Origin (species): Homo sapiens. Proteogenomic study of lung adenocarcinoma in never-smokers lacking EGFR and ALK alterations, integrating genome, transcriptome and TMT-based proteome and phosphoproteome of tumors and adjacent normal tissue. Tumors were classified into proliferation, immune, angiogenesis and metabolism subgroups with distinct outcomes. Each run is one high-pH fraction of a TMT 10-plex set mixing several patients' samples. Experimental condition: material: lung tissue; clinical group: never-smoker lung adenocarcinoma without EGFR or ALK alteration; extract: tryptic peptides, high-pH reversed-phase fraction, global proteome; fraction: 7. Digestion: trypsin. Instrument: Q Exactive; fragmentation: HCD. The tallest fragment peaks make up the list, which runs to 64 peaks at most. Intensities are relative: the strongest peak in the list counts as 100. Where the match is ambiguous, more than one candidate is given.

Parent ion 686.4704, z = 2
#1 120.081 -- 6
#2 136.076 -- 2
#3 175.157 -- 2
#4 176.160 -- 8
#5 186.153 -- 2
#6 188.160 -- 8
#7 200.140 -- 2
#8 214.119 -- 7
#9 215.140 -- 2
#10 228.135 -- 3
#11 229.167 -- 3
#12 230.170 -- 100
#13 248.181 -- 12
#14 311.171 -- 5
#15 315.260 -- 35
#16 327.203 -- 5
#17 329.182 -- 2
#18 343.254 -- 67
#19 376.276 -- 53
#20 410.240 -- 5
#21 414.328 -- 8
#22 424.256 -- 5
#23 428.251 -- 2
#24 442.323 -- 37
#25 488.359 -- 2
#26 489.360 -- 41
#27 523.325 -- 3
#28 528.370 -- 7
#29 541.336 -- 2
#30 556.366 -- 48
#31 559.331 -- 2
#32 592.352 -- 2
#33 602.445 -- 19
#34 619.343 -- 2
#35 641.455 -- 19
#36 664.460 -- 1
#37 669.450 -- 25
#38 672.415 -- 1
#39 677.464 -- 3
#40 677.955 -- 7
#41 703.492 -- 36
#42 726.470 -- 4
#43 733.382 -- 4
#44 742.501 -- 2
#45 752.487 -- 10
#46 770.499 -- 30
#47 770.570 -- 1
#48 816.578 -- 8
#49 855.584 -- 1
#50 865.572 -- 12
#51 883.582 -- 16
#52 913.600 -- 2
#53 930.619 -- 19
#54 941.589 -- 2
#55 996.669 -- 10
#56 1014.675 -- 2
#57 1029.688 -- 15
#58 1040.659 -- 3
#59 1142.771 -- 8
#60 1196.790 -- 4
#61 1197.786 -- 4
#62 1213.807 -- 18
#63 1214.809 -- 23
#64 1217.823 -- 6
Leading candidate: [+229.1629]-LVNITIIK[+229.1629]
Posterior probability: 0.90
Other candidates: [+229.1629]-IVNITILK[+229.1629] (confidence 0.05)
Calculated monoisotopic mass: 1370.9267 Da | Error: -0.3 ppm | Explained intensity: 82% | Precursor neutral mass: 1370.926 Da
Explained peaks for the first candidate:
230.170	cleaved tag
343.254	b1
376.276	y1
556.366	b3
489.360	y2
442.323	b2
703.492	y4
315.260	a1
770.499	b5
669.450	b4
930.619	y6
641.455	a4
602.445	y3
883.582	b6
1029.688	y7
865.572	b6-H2O
996.669	b7
752.487	b5-H2O
414.328	a2
816.578	y5
677.955	precursor-NH3++
528.370	a3
214.119	internal-VN
311.171	internal-NIT-H2O
327.203	internal-VNI
228.135	internal-NI
677.464	precursor-H2O++
742.501	a5
329.182	internal-NIT
215.140	internal-IT
428.251	internal-VNIT
200.140	internal-NI-CO
913.600	y6-NH3
855.584	a6